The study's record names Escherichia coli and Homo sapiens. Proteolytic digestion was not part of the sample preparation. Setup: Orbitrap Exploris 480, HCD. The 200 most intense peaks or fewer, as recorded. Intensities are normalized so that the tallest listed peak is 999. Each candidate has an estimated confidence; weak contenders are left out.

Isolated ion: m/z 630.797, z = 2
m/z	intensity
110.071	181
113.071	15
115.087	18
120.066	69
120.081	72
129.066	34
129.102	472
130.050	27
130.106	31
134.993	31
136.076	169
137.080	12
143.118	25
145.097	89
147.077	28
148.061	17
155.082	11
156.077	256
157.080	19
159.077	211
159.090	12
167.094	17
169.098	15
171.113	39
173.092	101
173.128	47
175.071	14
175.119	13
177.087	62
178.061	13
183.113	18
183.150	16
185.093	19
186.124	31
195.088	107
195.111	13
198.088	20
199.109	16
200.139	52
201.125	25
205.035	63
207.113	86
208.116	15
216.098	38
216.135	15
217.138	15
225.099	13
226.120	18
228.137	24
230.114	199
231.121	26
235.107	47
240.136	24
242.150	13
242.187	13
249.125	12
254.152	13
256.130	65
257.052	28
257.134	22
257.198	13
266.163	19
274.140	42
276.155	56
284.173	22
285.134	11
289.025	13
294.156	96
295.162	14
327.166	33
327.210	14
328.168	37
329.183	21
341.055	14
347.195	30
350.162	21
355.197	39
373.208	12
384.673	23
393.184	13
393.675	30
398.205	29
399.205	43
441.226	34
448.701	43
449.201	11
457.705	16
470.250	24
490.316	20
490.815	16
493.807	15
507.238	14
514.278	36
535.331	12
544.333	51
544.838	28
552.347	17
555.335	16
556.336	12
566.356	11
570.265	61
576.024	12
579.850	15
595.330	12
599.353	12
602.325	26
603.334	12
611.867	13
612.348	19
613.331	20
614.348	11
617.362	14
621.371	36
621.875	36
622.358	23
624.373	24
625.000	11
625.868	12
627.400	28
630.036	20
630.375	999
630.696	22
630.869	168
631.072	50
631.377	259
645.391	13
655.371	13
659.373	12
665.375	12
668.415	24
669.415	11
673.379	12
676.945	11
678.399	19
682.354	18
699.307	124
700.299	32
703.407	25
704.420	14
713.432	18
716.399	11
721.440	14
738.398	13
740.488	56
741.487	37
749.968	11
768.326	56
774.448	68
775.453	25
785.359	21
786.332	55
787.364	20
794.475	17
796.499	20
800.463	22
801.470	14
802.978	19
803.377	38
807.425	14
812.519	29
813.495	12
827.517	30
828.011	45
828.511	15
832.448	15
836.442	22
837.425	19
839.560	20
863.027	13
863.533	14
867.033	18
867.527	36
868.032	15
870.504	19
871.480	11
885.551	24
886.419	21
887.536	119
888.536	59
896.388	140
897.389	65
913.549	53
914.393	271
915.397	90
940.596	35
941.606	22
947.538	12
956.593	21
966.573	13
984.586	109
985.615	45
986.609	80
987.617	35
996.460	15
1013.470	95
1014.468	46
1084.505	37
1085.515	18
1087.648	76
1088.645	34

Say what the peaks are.
| m/z | ion |
|---|---|
| 120.07 | y1 |
| 177.09 | y2 |
| 347.20 | y4 |
| 195.09 | b2 |
| 294.16 | b3 |
| 441.23 | b4 |
| 570.27 | b5 |
| 699.31 | b6 |
| 350.16 | b6 2+ |
| 786.33 | b7 |
| 393.68 | b7 2+ |
| 914.39 | b8 |
| 457.71 | b8 2+ |
| 1013.47 | b9 |
| 507.24 | b9 2+ |
| 1084.51 | b10 |
| 159.08 | y2-H2O |
| 230.11 | y3-H2O |
| 329.18 | y4-H2O |
| 768.33 | b7-H2O |
| 384.67 | b7-H2O 2+ |
| 896.39 | b8-H2O |
| 448.70 | b8-H2O 2+ |
| 996.46 | b9-NH3 |
| 167.09 | a2 |
| 266.16 | a3 |
| 110.07 | H immonium |
| 120.08 | F immonium |
| 295.16 | b3 M+1 |
| 449.20 | b8-H2O 2+ M+1 |
| 897.39 | b8-H2O M+1 |
| 915.40 | b8 M+1 |
| 1014.47 | b9 M+1 |
| 1085.52 | b10 M+1 |

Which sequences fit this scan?
GHVFEESQVAGT
Confidence: 0.99